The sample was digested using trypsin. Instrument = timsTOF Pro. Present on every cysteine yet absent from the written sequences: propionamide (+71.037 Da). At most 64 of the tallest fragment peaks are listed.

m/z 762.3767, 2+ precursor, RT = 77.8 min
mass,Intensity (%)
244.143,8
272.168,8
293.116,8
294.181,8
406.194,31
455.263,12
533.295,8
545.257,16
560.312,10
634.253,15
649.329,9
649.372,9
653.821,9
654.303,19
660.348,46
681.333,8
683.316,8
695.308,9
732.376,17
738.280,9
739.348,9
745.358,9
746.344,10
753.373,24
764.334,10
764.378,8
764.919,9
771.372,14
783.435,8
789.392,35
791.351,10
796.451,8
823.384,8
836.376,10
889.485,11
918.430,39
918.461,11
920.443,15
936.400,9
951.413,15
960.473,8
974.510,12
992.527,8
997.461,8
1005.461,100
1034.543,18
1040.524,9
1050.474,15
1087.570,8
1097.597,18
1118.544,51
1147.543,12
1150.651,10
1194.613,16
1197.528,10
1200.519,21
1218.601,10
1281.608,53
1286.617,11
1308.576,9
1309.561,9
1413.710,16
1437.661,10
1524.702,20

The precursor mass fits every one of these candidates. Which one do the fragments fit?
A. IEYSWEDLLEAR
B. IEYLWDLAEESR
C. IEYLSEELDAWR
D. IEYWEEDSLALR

It is C, IEYLSEELDAWR.

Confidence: 99%
Assigned peaks: 660.348 [y(5)], 789.392 [y(6)], 918.430 [y(7)], 1005.461 [y(8)], 1118.544 [y(9)], 1281.608 [y(10)], 406.194 [b(3)], 771.372 [y(6)-H2O], 753.373 [prec-H2O^2]